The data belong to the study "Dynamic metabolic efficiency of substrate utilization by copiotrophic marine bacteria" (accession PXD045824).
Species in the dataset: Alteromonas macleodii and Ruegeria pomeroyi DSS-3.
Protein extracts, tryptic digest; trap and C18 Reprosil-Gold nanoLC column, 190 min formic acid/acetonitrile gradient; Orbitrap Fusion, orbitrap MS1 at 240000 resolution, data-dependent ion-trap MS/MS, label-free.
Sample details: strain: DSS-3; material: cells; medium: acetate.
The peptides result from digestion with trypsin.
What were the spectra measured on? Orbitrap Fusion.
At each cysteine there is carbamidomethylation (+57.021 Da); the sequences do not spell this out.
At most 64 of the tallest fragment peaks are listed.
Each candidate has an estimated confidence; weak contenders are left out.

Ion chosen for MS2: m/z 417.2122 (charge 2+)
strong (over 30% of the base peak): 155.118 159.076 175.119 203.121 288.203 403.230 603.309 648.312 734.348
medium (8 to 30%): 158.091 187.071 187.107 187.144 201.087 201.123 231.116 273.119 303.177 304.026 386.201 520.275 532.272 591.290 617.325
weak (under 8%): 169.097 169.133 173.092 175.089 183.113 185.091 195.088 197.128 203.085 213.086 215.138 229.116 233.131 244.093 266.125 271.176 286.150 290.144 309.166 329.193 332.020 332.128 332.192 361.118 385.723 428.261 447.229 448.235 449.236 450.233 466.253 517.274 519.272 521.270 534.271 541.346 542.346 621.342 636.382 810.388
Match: VMAELDR
Match confidence: 80%
Not ruled out: VMAEIDR, 20%
Assignments, taking the likeliest candidate: 603.309 (y5) | 175.119 (y1) | 203.121 (a2) | 734.348 (y6) | 403.230 (y3) | 532.272 (y4) | 231.116 (b2) | 273.119 (y2-NH3) | 158.091 (y1-NH3) | 386.201 (y3-NH3) | 332.128 (MAE internal) | 290.144 (y2)